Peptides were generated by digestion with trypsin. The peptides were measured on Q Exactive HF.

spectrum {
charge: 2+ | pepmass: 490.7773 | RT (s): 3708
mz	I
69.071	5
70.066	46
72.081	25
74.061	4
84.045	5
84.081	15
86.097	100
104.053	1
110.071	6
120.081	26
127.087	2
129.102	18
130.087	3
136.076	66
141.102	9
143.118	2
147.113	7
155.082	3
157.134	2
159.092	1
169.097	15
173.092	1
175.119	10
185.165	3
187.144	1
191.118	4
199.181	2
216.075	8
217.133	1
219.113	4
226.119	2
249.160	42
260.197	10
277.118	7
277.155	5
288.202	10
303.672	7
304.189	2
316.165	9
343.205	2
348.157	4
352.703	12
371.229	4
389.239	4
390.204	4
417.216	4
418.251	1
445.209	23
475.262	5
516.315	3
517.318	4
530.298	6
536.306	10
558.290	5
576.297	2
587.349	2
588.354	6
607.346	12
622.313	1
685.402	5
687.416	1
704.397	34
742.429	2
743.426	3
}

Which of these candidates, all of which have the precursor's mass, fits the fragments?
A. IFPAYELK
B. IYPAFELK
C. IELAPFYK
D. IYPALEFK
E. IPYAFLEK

Pick B, IYPAFELK. How many b and y ions match? 3 for A, 8 for B, 1 for C, 6 for D and 4 for E.

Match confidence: very strong, 99%
Labelled peaks: 147.11 y1, 260.20 y2, 389.24 y3, 536.31 y4, 607.35 y5, 704.40 y6, 352.70 y6^2, 277.16 b2, 129.10 y1-H2O, 130.09 y1-NH3, 371.23 y3-H2O, 249.16 a2, 141.10 int. PA-CO, 169.10 int. PA, 191.12 int. AF-CO, 219.11 int. AF, 277.12 int. FE, 316.17 int. PAF, 348.16 int. AFE, 390.20 int. FEL, 445.21 int. PAFE, 558.29 int. PAFEL, 70.07 immonium P, 84.05 immonium E-H2O, 84.08 immonium K-NH3, 86.10 immonium L/I, 120.08 immonium F, 136.08 immonium Y